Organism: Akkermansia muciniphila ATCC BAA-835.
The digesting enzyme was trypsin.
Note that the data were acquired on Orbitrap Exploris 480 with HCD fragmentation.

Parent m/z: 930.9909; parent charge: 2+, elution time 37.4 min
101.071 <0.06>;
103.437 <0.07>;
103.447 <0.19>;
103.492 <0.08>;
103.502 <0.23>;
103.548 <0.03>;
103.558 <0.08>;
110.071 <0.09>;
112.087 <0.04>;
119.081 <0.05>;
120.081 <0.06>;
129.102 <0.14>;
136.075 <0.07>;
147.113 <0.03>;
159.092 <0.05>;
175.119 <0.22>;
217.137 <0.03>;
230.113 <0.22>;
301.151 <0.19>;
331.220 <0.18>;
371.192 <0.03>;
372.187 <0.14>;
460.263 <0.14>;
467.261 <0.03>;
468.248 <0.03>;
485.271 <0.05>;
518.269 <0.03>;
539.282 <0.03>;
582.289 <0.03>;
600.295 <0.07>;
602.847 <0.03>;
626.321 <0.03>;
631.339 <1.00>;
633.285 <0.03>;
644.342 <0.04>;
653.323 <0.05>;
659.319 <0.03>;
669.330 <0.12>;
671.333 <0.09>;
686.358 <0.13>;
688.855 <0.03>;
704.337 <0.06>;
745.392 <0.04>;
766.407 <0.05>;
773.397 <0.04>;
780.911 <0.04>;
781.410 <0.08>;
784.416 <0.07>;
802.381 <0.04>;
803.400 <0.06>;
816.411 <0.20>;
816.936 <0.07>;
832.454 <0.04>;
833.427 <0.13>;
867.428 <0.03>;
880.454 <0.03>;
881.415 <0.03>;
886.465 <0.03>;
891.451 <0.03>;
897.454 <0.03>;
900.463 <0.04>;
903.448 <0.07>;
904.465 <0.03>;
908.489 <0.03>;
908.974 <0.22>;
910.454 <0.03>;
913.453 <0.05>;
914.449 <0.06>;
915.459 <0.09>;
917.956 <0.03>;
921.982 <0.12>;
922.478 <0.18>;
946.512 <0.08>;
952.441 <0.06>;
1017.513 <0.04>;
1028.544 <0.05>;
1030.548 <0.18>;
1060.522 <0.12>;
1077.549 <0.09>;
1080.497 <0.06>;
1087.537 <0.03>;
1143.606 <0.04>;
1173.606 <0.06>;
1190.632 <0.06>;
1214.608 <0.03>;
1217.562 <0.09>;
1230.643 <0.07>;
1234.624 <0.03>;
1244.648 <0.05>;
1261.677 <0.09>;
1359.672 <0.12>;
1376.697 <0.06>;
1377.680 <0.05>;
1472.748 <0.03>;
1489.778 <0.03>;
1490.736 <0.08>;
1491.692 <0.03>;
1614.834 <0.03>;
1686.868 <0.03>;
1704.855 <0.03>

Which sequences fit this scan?
1. TQAALDALMIFPEERR - 0.99

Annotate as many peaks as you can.
y1 = 175.119, y2 = 331.220, y3 = 460.263, y5 = 686.358, y6 = 833.427, y7 = 946.512, y8 = 1077.549, y8++ = 539.282, y9 = 1190.632, y10 = 1261.677, y10++ = 631.339, y11 = 1376.697, y11++ = 688.855, y12 = 1489.778, y12++ = 745.392, y13++ = 780.911, y15++ = 880.454, b2 = 230.113, b3 = 301.151, b4 = 372.187, b5 = 485.271, b6 = 600.295, b7 = 671.333, b8 = 784.416, b9 = 915.459, b10 = 1028.544, b15 = 1686.868, y5-NH3 = 669.330, y8-NH3 = 1060.522, y9-NH3 = 1173.606, y10-NH3 = 1244.648, y11-NH3 = 1359.672, y12-NH3 = 1472.748, y14-NH3 = 1614.834, b5-H2O = 467.261, b5-NH3 = 468.248, b6-H2O = 582.289, b7-H2O = 653.323, b8-H2O = 766.407, b9-H2O = 897.454, precursor-H2O++ = 921.982, precursor-NH3++ = 922.478, int. AALD = 371.192, imm. Q = 101.071, imm. R-NH3 = 112.087, imm. F = 120.081, y13++ isotope = 781.410
Further peaks fit a co-eluting peptide: MIQMESLVQVADNTGAR, charge 2, m/z 931.96; its peaks: y5 = 518.269, y7 = 704.337, y8 = 803.400, y11 = 1143.606, y12 = 1230.643